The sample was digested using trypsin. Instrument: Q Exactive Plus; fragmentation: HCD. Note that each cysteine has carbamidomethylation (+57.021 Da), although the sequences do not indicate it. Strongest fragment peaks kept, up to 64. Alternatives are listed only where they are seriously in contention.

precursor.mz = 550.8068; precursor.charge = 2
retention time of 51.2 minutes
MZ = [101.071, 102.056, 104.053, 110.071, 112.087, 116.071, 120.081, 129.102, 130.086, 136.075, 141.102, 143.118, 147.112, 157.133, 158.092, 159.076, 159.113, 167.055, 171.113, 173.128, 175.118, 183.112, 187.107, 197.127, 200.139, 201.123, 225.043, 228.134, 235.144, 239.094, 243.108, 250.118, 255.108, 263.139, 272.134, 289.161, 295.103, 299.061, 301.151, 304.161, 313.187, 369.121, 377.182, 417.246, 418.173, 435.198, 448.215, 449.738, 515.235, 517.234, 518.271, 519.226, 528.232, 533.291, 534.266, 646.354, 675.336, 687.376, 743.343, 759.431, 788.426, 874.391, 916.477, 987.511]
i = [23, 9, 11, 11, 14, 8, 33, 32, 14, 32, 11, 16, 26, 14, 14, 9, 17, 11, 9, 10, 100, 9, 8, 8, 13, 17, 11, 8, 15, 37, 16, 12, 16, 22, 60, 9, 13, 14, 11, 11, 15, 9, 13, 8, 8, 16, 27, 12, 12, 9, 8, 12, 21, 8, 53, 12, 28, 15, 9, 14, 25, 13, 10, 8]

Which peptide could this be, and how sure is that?
LAQLNIGSER
Reliability: 0.99

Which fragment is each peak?
- 175.118: y1
- 304.161: y2
- 448.215: y4
- 675.336: y6
- 788.426: y7
- 916.477: y8
- 987.511: y9
- 313.187: b3
- 158.092: y1-NH3
- 449.738: y8-H2O^2
- 157.133: a2
- 101.071: imm(Q)
- 102.056: imm(E)
- 112.087: imm(R-NH3)

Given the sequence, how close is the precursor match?
The calculated m/z is 550.8066, so the error is +0.4 ppm.

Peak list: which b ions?
b3.

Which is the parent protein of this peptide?
Kinesin motor domain-containing protein (AXG93_93s1190, A0A176WS84), residues 739 to 748 (not unique: other genes encoding it, 1).